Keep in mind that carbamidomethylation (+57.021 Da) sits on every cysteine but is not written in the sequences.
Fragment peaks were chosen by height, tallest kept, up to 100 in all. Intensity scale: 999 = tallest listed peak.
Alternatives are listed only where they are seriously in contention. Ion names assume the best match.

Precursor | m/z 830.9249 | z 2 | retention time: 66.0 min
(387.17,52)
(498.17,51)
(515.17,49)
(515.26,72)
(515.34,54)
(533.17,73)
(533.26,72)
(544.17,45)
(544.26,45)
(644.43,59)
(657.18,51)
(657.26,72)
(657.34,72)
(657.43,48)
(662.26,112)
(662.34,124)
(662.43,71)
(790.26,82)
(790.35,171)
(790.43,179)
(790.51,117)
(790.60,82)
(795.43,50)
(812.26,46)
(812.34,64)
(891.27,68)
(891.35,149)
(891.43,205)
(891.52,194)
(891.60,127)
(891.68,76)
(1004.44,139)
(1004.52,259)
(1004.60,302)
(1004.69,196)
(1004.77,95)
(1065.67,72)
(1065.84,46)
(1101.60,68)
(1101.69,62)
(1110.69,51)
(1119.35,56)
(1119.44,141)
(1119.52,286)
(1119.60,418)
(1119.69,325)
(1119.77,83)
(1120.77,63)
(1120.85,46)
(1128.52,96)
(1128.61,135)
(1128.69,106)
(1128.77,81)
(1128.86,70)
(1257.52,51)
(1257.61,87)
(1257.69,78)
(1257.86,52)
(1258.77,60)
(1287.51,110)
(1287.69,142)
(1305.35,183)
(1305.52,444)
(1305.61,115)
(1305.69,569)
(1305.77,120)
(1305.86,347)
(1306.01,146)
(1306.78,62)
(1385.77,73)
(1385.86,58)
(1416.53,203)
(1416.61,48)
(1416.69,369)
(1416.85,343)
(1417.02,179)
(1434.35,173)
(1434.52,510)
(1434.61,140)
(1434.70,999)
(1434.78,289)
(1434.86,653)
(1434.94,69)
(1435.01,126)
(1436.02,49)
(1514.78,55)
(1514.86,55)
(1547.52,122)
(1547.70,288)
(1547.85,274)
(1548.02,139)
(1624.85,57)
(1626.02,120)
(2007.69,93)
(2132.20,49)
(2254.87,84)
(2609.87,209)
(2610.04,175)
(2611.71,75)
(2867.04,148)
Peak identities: 533.17 = y4, 662.34 = y5 +E, 790.43 = y6 +K, 891.43 = y7 +T, 1004.60 = y8 +L, 1119.60 = y9 +D, 1305.69 = y10 +W, 1434.70 = y11 +E, 1547.70 = y12 +I, 657.34 = b5, 1128.61 = b9, 1257.61 = b10 +E, 1385.77 = b11 +Q, 1514.86 = b12 +E, 515.26 = y4-18, 1101.60 = y9-18, 1287.69 = y10-18, 1416.61 = y11-18, 1110.69 = b9-18
Likeliest peptide: IIEWDLTKEEQEK
How sure: high, 99%
Could also be: none
Modifications: none | Formula: C74H117N17O26 | Theoretical neutral mass: 1659.8356 Da | Explained intensity: 27% | Backbone bonds with an ion: 12 of 12 | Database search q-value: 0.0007 | Protein: L-lactate dehydrogenase (ldh, P62054) | Observed mass: 1659.835 Da

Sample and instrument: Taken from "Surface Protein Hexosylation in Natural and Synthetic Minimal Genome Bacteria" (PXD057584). The study covers Mycoplasmoides genitalium G37 and Mycoplasma mycoides subsp. capri str. GM12. Experimental condition: strain: JCVI-Syn3A; material: membrane-enriched cell fraction; genotype: synthetic minimal genome; medium: SP4 medium with 3 mg/mL maltose; time: stationary phase; extract: trypsin/Lys-C digest, C18 cleanup. Enzyme: trypsin. The spectra were recorded on LTQ Orbitrap Velos Pro. Low-resolution MS/MS; allow 0.5 m/z on fragment masses.